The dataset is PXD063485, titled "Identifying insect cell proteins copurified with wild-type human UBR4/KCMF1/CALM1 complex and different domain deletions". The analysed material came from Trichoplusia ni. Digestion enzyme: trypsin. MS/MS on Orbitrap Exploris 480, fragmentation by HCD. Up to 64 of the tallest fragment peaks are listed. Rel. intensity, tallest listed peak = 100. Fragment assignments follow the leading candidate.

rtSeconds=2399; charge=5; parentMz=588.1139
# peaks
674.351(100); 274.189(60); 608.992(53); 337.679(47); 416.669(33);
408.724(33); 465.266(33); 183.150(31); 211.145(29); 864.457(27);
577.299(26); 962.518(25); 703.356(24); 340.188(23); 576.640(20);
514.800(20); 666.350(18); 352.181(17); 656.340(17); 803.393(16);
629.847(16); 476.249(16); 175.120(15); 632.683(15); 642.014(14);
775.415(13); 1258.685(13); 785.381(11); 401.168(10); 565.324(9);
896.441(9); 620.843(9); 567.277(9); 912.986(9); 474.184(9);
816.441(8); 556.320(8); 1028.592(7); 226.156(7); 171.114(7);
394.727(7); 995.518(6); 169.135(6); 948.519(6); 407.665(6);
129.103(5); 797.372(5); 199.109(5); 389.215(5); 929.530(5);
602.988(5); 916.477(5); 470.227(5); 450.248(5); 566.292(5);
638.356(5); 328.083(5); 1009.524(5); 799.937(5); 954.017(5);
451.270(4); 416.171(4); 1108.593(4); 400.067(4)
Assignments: {"PT-CO internal": 171.114, "y1": 175.120, "PL-CO internal": 183.150, "PT internal": 199.109, "PL internal": 211.145, "b2": 226.156, "y2": 274.189, "y6 2+": 337.679, "PLE internal": 340.188, "b6 2+": 352.181, "y3": 389.215, "PTSD internal": 401.168, "b7 2+": 408.724, "b4": 451.270, "b8 2+": 465.266, "EPKD internal": 470.227, "y4": 476.249, "b9 2+": 514.800, "b10-H2O 2+": 556.320, "b10 2+": 565.324, "b5": 566.292, "PKDEP internal": 567.277, "b15 3+": 576.640, "y5": 577.299, "b16 3+": 608.992, "b11-H2O 2+": 620.843, "b11 2+": 629.847, "b17 3+": 642.014, "y6-H2O": 656.340, "PKDEPV internal": 666.350, "y6": 674.351, "b6": 703.356, "y7-H2O": 785.381, "b14 2+": 799.937, "y7": 803.393, "b7": 816.441, "b15 2+": 864.457, "b16 2+": 912.986, "y8": 916.477, "b8": 929.530, "b17 2+": 962.518, "y9-H2O": 995.518, "b9": 1028.592, "y20-H2O 2+": 1108.593, "b11": 1258.685}
Proposed sequence: KPQPDHILVTEPKDEPVPLEPTSDVR
Match confidence: 99%
Modified residues: none
Formula: C130H210N34O43
Theoretical neutral mass: 2935.5291 Da
Backbone bonds with an ion: 21 of 25
Measured neutral mass: 2935.533 Da
Order not shown by the fragments: K1-P2, Q3-P4, P12-D14